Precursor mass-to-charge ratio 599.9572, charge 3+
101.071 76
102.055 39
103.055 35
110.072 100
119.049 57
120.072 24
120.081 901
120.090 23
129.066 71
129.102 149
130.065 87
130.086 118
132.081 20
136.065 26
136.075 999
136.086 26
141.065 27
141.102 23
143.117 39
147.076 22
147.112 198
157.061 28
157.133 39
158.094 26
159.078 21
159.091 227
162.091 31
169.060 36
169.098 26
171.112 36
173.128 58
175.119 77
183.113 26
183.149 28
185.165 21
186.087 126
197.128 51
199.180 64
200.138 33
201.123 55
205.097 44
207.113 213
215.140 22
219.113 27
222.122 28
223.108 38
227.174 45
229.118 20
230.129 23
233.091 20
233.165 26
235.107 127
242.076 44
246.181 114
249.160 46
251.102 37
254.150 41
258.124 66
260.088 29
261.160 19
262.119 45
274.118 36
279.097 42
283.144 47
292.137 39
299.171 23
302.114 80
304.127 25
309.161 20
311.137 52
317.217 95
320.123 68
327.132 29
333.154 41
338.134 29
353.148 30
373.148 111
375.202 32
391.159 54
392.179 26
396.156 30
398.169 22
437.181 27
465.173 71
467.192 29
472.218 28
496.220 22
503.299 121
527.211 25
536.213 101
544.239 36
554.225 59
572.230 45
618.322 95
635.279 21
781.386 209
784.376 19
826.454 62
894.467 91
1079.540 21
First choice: YASSYFGQLYDWAVK
Chance of being right: 99%
PTMs: none
Formula: C87H116N18O24
Calculated mass: 1796.8410 Da
Error: +4.9 ppm
Bond coverage: 10 of 14
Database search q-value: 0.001
Residues the ladder does not order: Y1-A2, S3-Y5, G7-Q8
Annotation:
ion	m/z
Imm-Q	101.071
Imm-F	120.081
y1-H2O	129.102
y1-NH3	130.086
Imm-Y	136.075
AS-H2O internal	141.065
AV-CO internal	143.117
y1	147.112
AS internal	159.078
Imm-W	159.091
AV internal	171.112
GQ internal	186.087
FG internal	205.097
a2	207.113
SY-CO internal	223.108
WA-CO internal	230.129
SY-H2O internal	233.091
b2	235.107
y2	246.181
SY internal	251.102
WA internal	258.124
DW-CO internal	274.118
YD internal	279.097
YF-CO internal	283.144
GQL internal	299.171
DW internal	302.114
b3-H2O	304.127
YF internal	311.137
y3	317.217
SSY-H2O internal	320.123
FGQ internal	333.154
SSY internal	338.134
DWA internal	373.148
b4-H2O	391.159
LYD internal	392.179
SYF internal	398.169
YDW internal	465.173
DWAV internal	472.218
YFGQ internal	496.220
y4	503.299
YDWA internal	536.213
a5	544.239
b5-H2O	554.225
b5	572.230
y5	618.322
y6	781.386
y7	894.467
y9	1079.540

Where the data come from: The protease here was trypsin. Fragmentation was carried out by HCD, with Q Exactive as the instrument.